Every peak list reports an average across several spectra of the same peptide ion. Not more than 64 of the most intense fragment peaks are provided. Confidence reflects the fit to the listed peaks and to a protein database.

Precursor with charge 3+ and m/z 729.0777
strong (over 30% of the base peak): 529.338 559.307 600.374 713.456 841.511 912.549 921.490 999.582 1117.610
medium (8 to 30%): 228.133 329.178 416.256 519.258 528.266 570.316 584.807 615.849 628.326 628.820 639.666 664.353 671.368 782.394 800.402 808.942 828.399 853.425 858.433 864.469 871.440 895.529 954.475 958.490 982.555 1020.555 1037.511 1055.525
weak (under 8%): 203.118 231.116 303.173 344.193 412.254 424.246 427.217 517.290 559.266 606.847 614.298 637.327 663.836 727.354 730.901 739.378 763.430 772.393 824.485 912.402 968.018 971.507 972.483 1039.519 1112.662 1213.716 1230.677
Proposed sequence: VQTLQTEATTLSAQLALLQR (99%)
Modified residues: none
Molecular formula: C94H165N27O32
Monoisotopic mass: 2184.2114 Da
Order not fixed by the main ion series: V1-Q2, L4-Q5, Q19-R20
Interpreted peaks: 600.37: y5; 713.46: y6; 841.51: y7; 999.58: y9; 529.34: y4; 912.55: y8; 416.26: y3; 1055.53: b10-H2O; 871.44: b8; 570.32: b5; 782.39: b7-H2O; 800.40: b7; 954.48: b9-H2O; 228.13: b2; 853.43: b8-H2O; 895.53: y8-NH3; 329.18: b3; 982.56: y9-NH3; 671.37: b6; 1112.66: y10; 1213.72: y11; 972.48: b9; 303.17: y2; 424.25: b4-H2O; 824.49: y7-NH3

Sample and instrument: Organism of origin: Zea mays. Fragment ions were generated by CID.